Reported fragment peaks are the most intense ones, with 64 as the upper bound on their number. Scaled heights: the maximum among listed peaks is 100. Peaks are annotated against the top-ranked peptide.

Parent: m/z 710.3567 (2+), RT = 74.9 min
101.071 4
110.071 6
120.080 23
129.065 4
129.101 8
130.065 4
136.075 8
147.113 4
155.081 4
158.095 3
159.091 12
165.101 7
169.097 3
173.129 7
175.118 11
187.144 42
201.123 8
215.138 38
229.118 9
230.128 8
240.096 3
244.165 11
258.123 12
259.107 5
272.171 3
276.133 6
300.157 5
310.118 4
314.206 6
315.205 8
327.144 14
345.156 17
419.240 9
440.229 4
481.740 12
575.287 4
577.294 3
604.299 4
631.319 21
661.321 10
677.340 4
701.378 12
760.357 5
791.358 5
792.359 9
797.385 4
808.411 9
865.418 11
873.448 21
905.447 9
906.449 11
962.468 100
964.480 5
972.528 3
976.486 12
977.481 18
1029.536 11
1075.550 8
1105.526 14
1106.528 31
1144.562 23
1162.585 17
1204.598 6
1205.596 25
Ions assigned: 175.12 is y1 +R | 604.30 is y6 | 661.32 is y7 +G | 865.42 is y9 +GF | 962.47 is y10 +P | 481.74 is y10^2 | 1075.55 is y11 +L | 1162.59 is y12 +S | 258.12 is b2 +WA | 345.16 is b3 +S | 158.10 is y1-17 | 791.36 is y8-17 | 1144.56 is y12-18 | 327.14 is b3-18 | 440.23 is b4-18 | 230.13 is a2 | 155.08 is internal PG | 173.13 is internal SL-28 | 201.12 is internal SL | 229.12 is internal VE | 120.08 is imm(F) | 159.09 is imm(W)
Peptide call: WASLPGFGGGSVER (secure)
Chemical formula: C64H94N18O19 | Theoretical neutral mass: 1418.6943 Da | Mass error: +3.2 ppm | Share of listed intensity explained: 43% | Backbone bonds with an ion: 7 of 13 | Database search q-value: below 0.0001 | Protein match: Myb family DNA-binding domain-containing protein (TGME49_321450, S8FBK3) | Protein's organism: Toxoplasma gondii | Neutral mass: 1418.699 Da

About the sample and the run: Species: Toxoplasma gondii ME49. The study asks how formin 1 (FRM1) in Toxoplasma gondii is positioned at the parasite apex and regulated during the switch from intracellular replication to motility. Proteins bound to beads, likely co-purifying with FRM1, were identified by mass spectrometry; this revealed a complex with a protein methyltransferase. Sample details: strain: ME49; extract: in-gel tryptic digest. The protease here was trypsin. Instrument for these spectra: Orbitrap Eclipse.